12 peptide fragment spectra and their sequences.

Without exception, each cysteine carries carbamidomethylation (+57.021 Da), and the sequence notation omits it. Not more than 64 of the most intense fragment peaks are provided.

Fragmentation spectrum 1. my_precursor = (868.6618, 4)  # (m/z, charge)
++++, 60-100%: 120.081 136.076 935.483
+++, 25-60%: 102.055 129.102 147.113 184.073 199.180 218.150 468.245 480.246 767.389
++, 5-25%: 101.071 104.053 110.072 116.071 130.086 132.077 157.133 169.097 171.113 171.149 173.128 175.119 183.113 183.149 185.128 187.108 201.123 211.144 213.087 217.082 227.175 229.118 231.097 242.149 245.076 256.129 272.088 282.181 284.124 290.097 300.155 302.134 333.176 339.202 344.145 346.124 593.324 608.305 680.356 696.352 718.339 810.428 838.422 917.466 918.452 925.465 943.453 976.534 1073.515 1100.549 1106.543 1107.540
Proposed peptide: ASEGPLAGILAYTEDEVVSSDM[+15.9949]NGNPASSIFDAK [high, 90%]
Precursor mass error: +4.2 ppm | From protein: Glyceraldehyde-3-phosphate dehydrogenase (gpd-1, P54118) | Stretches of unproven order: A1-N23, G24-N25
Peaks accounted for: 102.055 (imm E), 104.053 (imm M), 120.081 (imm F), 129.102 (y1-H2O), 130.086 (y1-NH3), 136.076 (imm Y), 147.113 (y1), 157.133 (LA-CO internal), 169.097 (PA internal), 171.113 (GI internal), 183.149 (PL-CO internal), 185.128 (LA internal), 187.108 (VS internal), 199.180 (IL-CO internal), 201.123 (y2-NH3), 211.144 (PL internal), 213.087 (TE-H2O internal), 217.082 (SE internal), 218.150 (y2), 227.175 (IL internal), 229.118 (EV internal), 231.097 (TE internal), 242.149 (LAG internal), 245.076 (ED internal), 256.129 (PAS internal), 272.088 (SSD-H2O internal), 282.181 (PLA internal), 284.124 (EGP internal), 290.097 (SSD internal), 333.176 (y3), 339.202 (GPLA internal), 344.145 (DEV internal), 346.124 (TED internal), 468.245 (y9 2+), 480.246 (y4), 593.324 (y5), 608.305 (b7-H2O), 680.356 (y6), 767.389 (y7), 838.422 (y8), 917.466 (y9-H2O), 918.452 (y9-NH3), 935.483 (y9), 1106.543 (y11), 1107.540 (y11 iso1)

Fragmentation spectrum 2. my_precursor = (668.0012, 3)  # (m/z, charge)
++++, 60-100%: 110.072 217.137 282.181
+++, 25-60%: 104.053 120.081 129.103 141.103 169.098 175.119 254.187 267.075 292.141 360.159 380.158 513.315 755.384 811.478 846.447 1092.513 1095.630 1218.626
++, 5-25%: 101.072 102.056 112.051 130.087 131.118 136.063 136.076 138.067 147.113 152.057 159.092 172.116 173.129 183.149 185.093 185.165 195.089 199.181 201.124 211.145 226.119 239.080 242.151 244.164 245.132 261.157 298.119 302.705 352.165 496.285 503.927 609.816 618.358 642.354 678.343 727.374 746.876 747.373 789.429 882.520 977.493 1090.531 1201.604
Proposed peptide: S[+79.9663]VLLPGHPNFRPTSASNK [high, 90%]
Precursor mass error: -0.8 ppm | From protein: DUF803 domain membrane protein (NCU04457, Q7RYF0) | Stretches of unproven order: S1-V2, P5-G6, P8-S16
Peaks accounted for: 110.072 (imm H), 120.081 (imm F), 129.103 (y1-H2O), 130.087 (y1-NH3), 147.113 (y1), 169.098 (b2-H3PO4), 239.080 (a2), 261.157 (y2), 267.075 (b2), 282.181 (b3-H3PO4), 292.141 (PGH internal), 352.165 (a3), 380.158 (b3), 609.816 (y11 2+), 678.343 (y12 2+), 746.876 (y14-NH3 2+), 747.373 (y14-NH3 2+ iso1), 755.384 (y14 2+), 1201.604 (y11-NH3), 1218.626 (y11)

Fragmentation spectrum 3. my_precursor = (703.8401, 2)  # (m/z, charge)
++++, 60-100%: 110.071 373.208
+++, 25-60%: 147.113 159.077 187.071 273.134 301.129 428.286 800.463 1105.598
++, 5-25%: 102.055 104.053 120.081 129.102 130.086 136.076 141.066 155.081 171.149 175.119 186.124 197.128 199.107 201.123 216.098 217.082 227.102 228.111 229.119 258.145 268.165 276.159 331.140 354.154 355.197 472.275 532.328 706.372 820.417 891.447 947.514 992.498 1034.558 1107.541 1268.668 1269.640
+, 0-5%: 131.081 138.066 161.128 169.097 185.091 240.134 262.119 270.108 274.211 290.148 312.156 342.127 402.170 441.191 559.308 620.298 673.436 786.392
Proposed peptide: GELDTANFSVPEK [very high, 99%]
Precursor mass error: -4.9 ppm | From protein: Valine--tRNA ligase, mitochondrial (cyt-20, P28350) | Stretches of unproven order: G1-E2
Peaks accounted for: 102.055 (imm E), 120.081 (imm F), 129.102 (y1-H2O), 130.086 (y1-NH3), 147.113 (y1), 159.077 (a2), 187.071 (b2), 258.145 (y2-H2O), 276.159 (y2), 355.197 (y3-H2O), 373.208 (y3), 472.275 (y4), 559.308 (y5), 706.372 (y6), 820.417 (y7), 891.447 (y8), 992.498 (y9), 1107.541 (y10)

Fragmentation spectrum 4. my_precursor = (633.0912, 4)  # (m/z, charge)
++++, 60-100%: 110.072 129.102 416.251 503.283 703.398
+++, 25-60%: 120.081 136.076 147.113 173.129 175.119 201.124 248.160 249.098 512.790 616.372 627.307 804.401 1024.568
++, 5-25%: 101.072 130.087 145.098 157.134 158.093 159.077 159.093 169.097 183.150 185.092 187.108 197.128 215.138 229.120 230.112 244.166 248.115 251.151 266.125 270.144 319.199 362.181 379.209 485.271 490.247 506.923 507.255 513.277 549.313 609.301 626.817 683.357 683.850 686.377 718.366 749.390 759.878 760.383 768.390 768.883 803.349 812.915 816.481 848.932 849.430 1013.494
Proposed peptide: QHLQTSSLTHHLSTAALSLSPATK [high, 90%]
Precursor mass error: +0.4 ppm | From protein: Nitrite reductase [NAD(P)H] (nit-6, P38681) | Stretches of unproven order: Q1-H2, Q4-A16
Peaks accounted for: 101.072 (a1), 110.072 (imm H), 129.102 (y1-H2O), 130.087 (y1-NH3), 147.113 (y1), 169.097 (PA internal), 173.129 (SL-CO internal), 185.092 (SP internal), 197.128 (LT-H2O internal), 201.124 (SL internal), 215.138 (LT internal), 230.112 (QT internal), 248.115 (b2-H2O), 248.160 (y2), 249.098 (b2-NH3), 251.151 (HL internal), 266.125 (b2), 270.144 (PAT internal), 319.199 (y3), 362.181 (b3-NH3), 379.209 (b3), 416.251 (y4), 485.271 (y5-H2O), 503.283 (y5), 616.372 (y6), 626.817 (b11-H2O 2+), 627.307 (b11-NH3 2+), 683.357 (b12-H2O 2+), 683.850 (b12-NH3 2+), 686.377 (y7-NH3), 703.398 (y7), 812.915 (b15-H2O 2+), 816.481 (y8), 848.932 (b16-NH3 2+), 849.430 (b16-NH3 2+ iso1)

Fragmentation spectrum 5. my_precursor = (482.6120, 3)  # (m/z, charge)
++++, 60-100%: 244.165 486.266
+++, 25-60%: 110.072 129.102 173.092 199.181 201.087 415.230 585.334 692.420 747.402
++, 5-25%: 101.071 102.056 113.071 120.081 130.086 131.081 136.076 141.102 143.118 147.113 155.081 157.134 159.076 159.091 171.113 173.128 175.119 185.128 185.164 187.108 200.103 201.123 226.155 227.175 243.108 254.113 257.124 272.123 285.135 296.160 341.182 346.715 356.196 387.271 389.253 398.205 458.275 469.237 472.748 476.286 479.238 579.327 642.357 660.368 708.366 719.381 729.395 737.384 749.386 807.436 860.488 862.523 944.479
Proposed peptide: KFLSPSSLVAGNPK picked at isotope +1 [high, 90%]
Stretches of unproven order: K1-L3, P5-S6, G11-N12
Peaks accounted for: 120.081 (imm F), 129.102 (y1-H2O), 130.086 (y1-NH3), 143.118 (VA-CO internal), 147.113 (y1), 171.113 (VA internal), 173.128 (LS-CO internal), 201.123 (LS internal), 226.155 (y2-H2O), 243.108 (AGN internal), 244.165 (y2), 254.113 (SPS-H2O internal), 272.123 (SPS internal), 341.182 (y3-NH3), 389.253 (b3), 398.205 (y4-NH3), 415.230 (y4), 458.275 (b4-H2O), 469.237 (y5-NH3), 476.286 (b4), 486.266 (y5), 585.334 (y6), 642.357 (b6-H2O), 660.368 (b6), 729.395 (b7-H2O), 747.402 (b7), 860.488 (b8)

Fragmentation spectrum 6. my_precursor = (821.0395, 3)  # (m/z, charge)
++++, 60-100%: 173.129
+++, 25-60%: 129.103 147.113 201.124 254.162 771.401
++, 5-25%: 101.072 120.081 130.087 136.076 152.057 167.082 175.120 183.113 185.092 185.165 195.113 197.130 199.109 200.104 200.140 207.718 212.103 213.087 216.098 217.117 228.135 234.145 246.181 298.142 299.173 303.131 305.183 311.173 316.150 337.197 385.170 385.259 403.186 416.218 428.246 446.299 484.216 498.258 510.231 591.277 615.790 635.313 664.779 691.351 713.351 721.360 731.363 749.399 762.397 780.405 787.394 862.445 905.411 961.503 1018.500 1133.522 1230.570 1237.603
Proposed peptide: TVDSLSTNITTPDLS[+79.9663]DCDSLVK [very high, 99%]
Precursor mass error: -0.5 ppm | From protein: Uncharacterized protein (NCU09137, Q7S2L2) | Stretches of unproven order: T1-V2, L5-T11, P12-D16, C17-D18, S19-L20
Peaks accounted for: 129.103 (y1-H2O), 130.087 (y1-NH3), 147.113 (y1), 173.129 (a2), 183.113 (b2-H2O), 201.124 (b2), 246.181 (y2), 298.142 (b3-H2O), 303.131 (STN internal), 316.150 (b3), 385.170 (b4-H2O), 403.186 (b4), 416.218 (LSTN internal), 446.299 (y4), 498.258 (b5-H2O), 615.790 (y11-H3PO4 2+), 664.779 (y11 2+), 721.360 (y6), 905.411 (y8-H3PO4), 1018.500 (y9-H3PO4), 1133.522 (y10-H3PO4), 1230.570 (y11-H3PO4)

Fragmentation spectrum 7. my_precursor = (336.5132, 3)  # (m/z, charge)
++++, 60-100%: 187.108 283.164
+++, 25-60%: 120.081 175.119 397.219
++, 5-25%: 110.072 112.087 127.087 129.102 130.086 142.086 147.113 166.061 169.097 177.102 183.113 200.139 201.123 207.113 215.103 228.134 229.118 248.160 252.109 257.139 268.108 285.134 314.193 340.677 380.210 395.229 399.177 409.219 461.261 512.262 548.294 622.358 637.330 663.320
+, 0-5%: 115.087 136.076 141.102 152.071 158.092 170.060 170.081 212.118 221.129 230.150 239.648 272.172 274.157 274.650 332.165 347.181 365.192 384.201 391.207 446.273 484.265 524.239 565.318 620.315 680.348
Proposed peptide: DVLDSFRR [very high, 99%]
Precursor mass error: -1.8 ppm | From protein: Small ribosomal subunit protein uS9m (mrp-9, Q7S7R6) | Stretches of unproven order: D1-V2, F6-R7
Peaks accounted for: 112.087 (imm R-NH3), 120.081 (imm F), 158.092 (y1-NH3), 175.119 (y1), 187.108 (a2), 201.123 (LD-CO internal), 215.103 (b2), 229.118 (LD internal), 239.648 (y3 2+), 274.157 (y4-H2O 2+), 274.650 (y4-NH3 2+), 283.164 (y4 2+), 314.193 (y2-NH3), 332.165 (y5-NH3 2+), 340.677 (y5 2+), 391.207 (SFR internal), 397.219 (y6 2+), 461.261 (y3-NH3), 548.294 (y4-NH3), 565.318 (y4), 663.320 (y5-NH3), 680.348 (y5)

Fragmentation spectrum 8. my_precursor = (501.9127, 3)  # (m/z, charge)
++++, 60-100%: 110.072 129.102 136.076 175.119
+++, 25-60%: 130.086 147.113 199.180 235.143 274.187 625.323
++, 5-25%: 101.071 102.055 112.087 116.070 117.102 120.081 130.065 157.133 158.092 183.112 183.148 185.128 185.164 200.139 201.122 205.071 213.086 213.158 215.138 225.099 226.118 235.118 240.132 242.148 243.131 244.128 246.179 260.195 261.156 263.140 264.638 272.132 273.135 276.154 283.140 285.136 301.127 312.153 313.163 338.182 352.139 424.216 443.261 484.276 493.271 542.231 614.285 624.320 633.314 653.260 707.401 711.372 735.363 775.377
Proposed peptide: VQFHEQPDVYNK [high, 90%]
Precursor mass error: +0.6 ppm | From protein: Paired amphipathic helix protein Sin3a (NCU02578, V5IRH1) | Stretches of unproven order: V1-Q6, P7-V9
Peaks accounted for: 101.071 (imm Q), 102.055 (imm E), 110.072 (imm H), 120.081 (imm F), 129.102 (y1-H2O), 130.086 (y1-NH3), 136.076 (imm Y), 147.113 (y1), 200.139 (a2), 244.128 (y2-NH3), 261.156 (y2), 312.153 (b5-H2O 2+), 424.216 (y3), 735.363 (y6)

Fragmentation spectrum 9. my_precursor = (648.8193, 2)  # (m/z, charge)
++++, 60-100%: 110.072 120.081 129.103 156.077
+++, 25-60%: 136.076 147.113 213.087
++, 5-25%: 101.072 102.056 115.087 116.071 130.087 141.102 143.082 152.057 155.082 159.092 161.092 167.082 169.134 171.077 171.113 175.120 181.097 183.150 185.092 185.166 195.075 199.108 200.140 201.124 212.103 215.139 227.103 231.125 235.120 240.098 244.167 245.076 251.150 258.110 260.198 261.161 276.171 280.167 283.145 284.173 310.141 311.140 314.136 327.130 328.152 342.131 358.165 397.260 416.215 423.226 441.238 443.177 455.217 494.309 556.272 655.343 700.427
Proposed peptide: TPDELFYFKH [very high, 99%]
Precursor mass error: +4.2 ppm | From protein: Pyruvate dehydrogenase E1 component subunit alpha (ace-2, Q7RYJ2) | Stretches of unproven order: T1-P2, L5-F8
Peaks accounted for: 102.056 (imm E), 110.072 (imm H), 120.081 (imm F), 136.076 (imm Y), 156.077 (y1), 171.113 (a2), 181.097 (b2-H2O), 199.108 (b2), 284.173 (y2), 314.136 (b3), 342.131 (PDE internal), 358.165 (DEL internal), 443.177 (b4), 455.217 (PDEL internal)

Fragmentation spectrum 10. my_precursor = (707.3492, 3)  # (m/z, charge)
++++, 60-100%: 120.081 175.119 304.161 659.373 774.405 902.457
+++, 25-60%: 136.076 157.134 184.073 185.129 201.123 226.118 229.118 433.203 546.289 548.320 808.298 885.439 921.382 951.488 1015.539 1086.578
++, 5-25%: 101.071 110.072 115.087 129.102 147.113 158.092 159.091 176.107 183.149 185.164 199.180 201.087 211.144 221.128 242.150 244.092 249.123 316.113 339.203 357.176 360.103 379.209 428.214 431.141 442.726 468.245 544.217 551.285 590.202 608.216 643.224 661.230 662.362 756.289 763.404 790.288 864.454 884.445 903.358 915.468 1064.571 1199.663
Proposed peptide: FTEDDEAIIALQDLLEER [very high, 99%]
Precursor mass error: -3.0 ppm | From protein: Ran GTPase activating protein 1 (NCU03207, Q7SGW2) | Stretches of unproven order: F1-T2, E3-D5, E6-A7
Peaks accounted for: 101.071 (imm Q), 120.081 (imm F), 157.134 (AI-CO internal), 158.092 (y1-NH3), 175.119 (y1), 185.129 (AI internal), 201.087 (EA internal), 201.123 (DL-CO internal), 221.128 (a2), 229.118 (DL internal), 242.150 (LQ internal), 244.092 (QD internal), 249.123 (b2), 304.161 (y2), 316.113 (DEA internal), 357.176 (LQD internal), 360.103 (EDD internal), 428.214 (ALQD internal), 431.141 (DDEA internal), 433.203 (y3), 442.726 (y7-H2O 2+), 546.289 (y4), 608.216 (b5), 659.373 (y5), 774.405 (y6), 790.288 (b7-H2O), 808.298 (b7), 884.445 (y7-H2O), 902.457 (y7), 921.382 (b8), 1015.539 (y8), 1086.578 (y9), 1199.663 (y10)

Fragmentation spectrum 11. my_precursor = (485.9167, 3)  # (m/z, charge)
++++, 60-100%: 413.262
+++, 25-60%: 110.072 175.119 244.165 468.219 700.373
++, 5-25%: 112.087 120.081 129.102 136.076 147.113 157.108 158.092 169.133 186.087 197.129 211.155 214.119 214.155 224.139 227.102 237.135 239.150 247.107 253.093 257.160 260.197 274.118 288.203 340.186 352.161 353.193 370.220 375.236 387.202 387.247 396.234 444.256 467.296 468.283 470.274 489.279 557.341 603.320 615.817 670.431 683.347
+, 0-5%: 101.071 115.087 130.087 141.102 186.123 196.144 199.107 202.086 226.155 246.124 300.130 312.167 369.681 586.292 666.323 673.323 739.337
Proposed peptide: QYLVHDPNNSLR [very high, 99%]
Precursor mass error: +1.1 ppm | From protein: Small ribosomal subunit protein uS17m (mrps17, Q7S4E0) | Stretches of unproven order: Q1-D6
Peaks accounted for: 101.071 (a1), 110.072 (imm H), 112.087 (imm R-NH3), 136.076 (imm Y), 157.108 (y1-H2O), 158.092 (y1-NH3), 175.119 (y1), 274.118 (b2-H2O), 288.203 (y2), 312.167 (b5-H2O 2+), 352.161 (VHD internal), 369.681 (b6-H2O 2+), 375.236 (y3), 387.202 (b3-H2O), 468.219 (y8-NH3 2+), 489.279 (y4), 586.292 (y5-NH3), 603.320 (y5), 683.347 (y6-NH3), 700.373 (y6), 739.337 (b6-NH3)

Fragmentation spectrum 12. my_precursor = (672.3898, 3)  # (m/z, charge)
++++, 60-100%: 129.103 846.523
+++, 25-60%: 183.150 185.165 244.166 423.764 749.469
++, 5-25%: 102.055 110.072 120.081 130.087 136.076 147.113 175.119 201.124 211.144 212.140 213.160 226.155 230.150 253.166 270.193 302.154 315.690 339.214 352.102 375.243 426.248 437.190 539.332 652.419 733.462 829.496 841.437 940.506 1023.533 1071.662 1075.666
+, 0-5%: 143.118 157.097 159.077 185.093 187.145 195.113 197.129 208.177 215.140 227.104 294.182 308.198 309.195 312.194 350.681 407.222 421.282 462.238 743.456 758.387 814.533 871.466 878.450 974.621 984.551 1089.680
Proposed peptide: LRS[+79.9663]PPPIVTKPPILGPPR [very high, 99%]
Precursor mass error: -0.8 ppm | From protein: Phospholipid metabolism enzyme regulator (NCU08961, V5IMV5) | Stretches of unproven order: L1-R2, P4-I7, G15-P17
Peaks accounted for: 175.119 (y1), 253.166 (b2-NH3), 270.193 (b2), 308.198 (PPI internal), 315.690 (b6-H3PO4 2+), 339.214 (b3-H3PO4), 375.243 (y7 2+), 421.282 (PPIL internal), 423.764 (y8 2+), 426.248 (y4), 437.190 (b3), 462.238 (b8-NH3 2+), 539.332 (y5), 652.419 (y6), 743.456 (b7-H3PO4), 749.469 (y7), 829.496 (y8-NH3), 841.437 (b7), 846.523 (y8), 940.506 (b8), 974.621 (y9), 1023.533 (b9-H2O), 1071.662 (b10-H3PO4), 1075.666 (y10)

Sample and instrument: The sample under study is from Neurospora crassa. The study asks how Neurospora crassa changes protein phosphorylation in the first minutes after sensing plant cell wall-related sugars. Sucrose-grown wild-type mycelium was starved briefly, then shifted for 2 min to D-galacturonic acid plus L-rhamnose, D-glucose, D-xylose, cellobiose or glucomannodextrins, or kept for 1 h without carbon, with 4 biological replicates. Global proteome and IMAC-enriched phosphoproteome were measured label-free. The peptides come from proteins digested with trypsin. MS used: Q Exactive.